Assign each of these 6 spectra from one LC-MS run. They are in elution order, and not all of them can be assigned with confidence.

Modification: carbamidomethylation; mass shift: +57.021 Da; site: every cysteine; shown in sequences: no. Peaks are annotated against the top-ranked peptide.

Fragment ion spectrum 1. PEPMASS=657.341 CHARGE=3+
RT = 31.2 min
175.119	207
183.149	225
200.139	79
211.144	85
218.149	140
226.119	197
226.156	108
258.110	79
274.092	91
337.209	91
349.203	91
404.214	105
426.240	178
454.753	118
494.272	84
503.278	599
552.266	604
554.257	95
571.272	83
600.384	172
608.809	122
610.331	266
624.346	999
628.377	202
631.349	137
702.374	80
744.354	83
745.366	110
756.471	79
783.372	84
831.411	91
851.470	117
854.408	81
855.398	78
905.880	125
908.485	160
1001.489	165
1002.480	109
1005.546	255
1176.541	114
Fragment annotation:
175.119  y1+
337.209  y5++
610.331  b6+
631.349  y11-H3PO4++
624.346  prec-H3PO4+++
Best hit: ALRPGDLPPS[Phospho]PDDVKRR via the M+1 peak (confidence 0.60)

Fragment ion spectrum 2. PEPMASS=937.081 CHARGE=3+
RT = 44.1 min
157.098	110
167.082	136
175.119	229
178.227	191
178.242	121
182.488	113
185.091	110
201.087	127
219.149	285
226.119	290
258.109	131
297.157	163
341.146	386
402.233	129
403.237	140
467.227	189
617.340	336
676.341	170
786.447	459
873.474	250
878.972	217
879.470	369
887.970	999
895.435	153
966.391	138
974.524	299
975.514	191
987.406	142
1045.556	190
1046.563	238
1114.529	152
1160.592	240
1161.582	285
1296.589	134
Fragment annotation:
175.119  y1+
786.447  y7+
873.474  y8+
974.524  y9+
1045.556  y10+
1160.592  y11+
467.227  b4+
966.391  b9-H3PO4+
341.146  internal-PQD
1046.563  y10+ M+1
Best hit: SLHEMS[Phospho]PSDSSPSPQDATSPQLATTR via the M+2 peak (confidence 0.40) / SLHEMSPSDSSPS[Phospho]PQDATSPQLATTR via the M+2 peak (confidence 0.20) / SLHEMSPSDSS[Phospho]PSPQDATSPQLATTR via the M+2 peak (confidence 0.15) / SLHEMSPS[Phospho]DSSPSPQDATSPQLATTR via the M+2 peak (confidence 0.05)
Too few site-determining ions to place the modification firmly.
Source protein: Rho guanine nucleotide exchange factor TIAM1 (Tiam1, Q60610)
Protein's organism: Mus musculus

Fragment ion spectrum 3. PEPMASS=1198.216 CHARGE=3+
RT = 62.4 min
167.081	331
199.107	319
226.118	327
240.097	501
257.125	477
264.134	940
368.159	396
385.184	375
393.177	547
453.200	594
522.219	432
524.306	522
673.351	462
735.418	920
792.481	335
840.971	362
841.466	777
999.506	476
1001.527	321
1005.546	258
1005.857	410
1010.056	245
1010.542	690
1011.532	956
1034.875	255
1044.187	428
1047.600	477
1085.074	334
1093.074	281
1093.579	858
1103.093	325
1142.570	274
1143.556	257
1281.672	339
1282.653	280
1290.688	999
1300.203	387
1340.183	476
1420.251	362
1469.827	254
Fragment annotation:
792.481  y7+
1047.600  y10+
524.306  y10++
1469.827  y14+
735.418  y14++
840.971  y16++
199.107  b2+
Best hit: TPS[Phospho]PPEEPSPLPS[Phospho]PTAS[Phospho]PNHTLAPASPAPVRPR (confidence 0.15) / TPS[Phospho]PPEEPS[Phospho]PLPSPTAS[Phospho]PNHTLAPASPAPVRPR (confidence 0.15) / TPSPPEEPS[Phospho]PLPS[Phospho]PTAS[Phospho]PNHTLAPASPAPVRPR (confidence 0.10)
Too few site-determining ions to place the modification firmly.

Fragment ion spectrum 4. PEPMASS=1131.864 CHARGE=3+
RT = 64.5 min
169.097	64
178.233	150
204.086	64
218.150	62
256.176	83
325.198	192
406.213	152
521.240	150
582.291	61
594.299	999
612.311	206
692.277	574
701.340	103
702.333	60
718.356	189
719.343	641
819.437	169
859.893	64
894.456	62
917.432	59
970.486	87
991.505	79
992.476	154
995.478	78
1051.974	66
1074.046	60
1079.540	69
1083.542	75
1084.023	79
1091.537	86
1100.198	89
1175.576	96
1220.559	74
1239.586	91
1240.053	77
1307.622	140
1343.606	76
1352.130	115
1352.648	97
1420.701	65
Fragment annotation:
218.150  y2+
406.213  y4+
521.240  y5+
719.343  y7+
992.476  y10+
1091.537  y11+
1307.622  y13+
1420.701  y14+
256.176  b2+
692.277  b6+
917.432  b8+
701.340  y7-H2O+
702.333  y14-NH3++
325.198  b3-H3PO4+
594.299  b6-H3PO4+
819.437  b8-H3PO4+
1239.586  b25-H3PO4++
169.097  internal-PA
Best hit: RVS[Phospho]GPDPKPGSNCSPAQSALSEVSSVPTN[Deamidated]GMAK (confidence 0.90)
Modifications: phosphorylation on S3 and deamidation on N29
Calculated monoisotopic mass: 3392.5378 Da
Explained intensity: 66%
Source protein: Ubiquitin-like modifier-activating enzyme 1 (Uba1, Q02053)
Protein's organism: Mus musculus
Residues the ladder does not order: R1-V2, S3-D6, P7-K8, P9-A19, S21-E22, S24-V26, P27-T28, G30-M31, A32-K33

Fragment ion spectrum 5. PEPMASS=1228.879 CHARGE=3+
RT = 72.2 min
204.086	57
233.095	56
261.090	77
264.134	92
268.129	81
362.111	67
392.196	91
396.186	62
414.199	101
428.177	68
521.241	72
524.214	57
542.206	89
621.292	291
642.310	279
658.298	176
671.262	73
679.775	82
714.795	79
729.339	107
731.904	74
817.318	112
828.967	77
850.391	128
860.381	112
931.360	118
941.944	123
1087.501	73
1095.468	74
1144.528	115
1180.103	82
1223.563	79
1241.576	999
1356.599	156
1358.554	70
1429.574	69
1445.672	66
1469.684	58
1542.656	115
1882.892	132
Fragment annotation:
392.196  y4+
521.241  y5+
658.298  y6+
729.339  y7+
860.381  y8+
1087.501  y11+
1144.528  y12+
1241.576  y13+
621.292  y13++
1356.599  y14+
1469.684  y15+
1882.892  y19+
941.944  y19++
261.090  b2+
1223.563  y13-H2O+
524.214  b5-H3PO4+
233.095  a2+
362.111  internal-PPS[Phospho]
414.199  internal-PSTQ
642.310  internal-PSTQLD
Best hit: MEPPS[Phospho]PTQEGGPSQNALPSTQLDPGGGLMAHEGGMK via the M+1 peak (confidence 0.70) / MEPPSPTQEGGPS[Phospho]QNALPSTQLDPGGGLMAHEGGMK via the M+1 peak (confidence 0.10) / MEPPSPT[Phospho]QEGGPSQNALPSTQLDPGGGLMAHEGGMK via the M+1 peak (confidence 0.05)
Too few site-determining ions to place the modification firmly.

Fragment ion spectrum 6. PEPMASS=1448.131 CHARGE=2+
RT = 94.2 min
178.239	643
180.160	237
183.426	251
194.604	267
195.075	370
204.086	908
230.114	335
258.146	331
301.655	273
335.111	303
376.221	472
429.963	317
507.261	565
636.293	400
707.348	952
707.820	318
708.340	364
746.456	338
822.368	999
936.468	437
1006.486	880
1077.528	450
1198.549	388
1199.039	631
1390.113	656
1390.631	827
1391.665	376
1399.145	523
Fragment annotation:
376.221  y3+
507.261  y4+
636.293  y5+
707.348  y6+
822.368  y7+
1006.486  y9+
1077.528  y10+
258.146  y2-NH3+
708.340  y13-H2O++
1198.549  y23-H3PO4++
230.114  internal-TQ
Best hit: SEPSS[Phospho]PDHGSSAIEQDLAALDAEMTQK via the M+1 peak (confidence 0.25) / S[Phospho]EPSSPDHGSSAIEQDLAALDAEMTQK via the M+1 peak (confidence 0.20) / SEPS[Phospho]SPDHGSSAIEQDLAALDAEMTQK via the M+1 peak (confidence 0.20) / SEPSSPDHGSS[Phospho]AIEQDLAALDAEMTQK via the M+1 peak (confidence 0.15)
Too few site-determining ions to place the modification firmly.

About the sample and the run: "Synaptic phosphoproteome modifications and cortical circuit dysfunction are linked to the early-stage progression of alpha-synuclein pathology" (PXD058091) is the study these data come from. Derived from Mus musculus. Sample details: strain: C57; material: sensorimotor cortex homogenate; treatment: alpha-synuclein preformed fibrils; time: 3 months post-injection; extract: phosphopeptide enrichment (PolyMAC). Protease used: trypsin. Acquired on Orbitrap Fusion Lumos with HCD.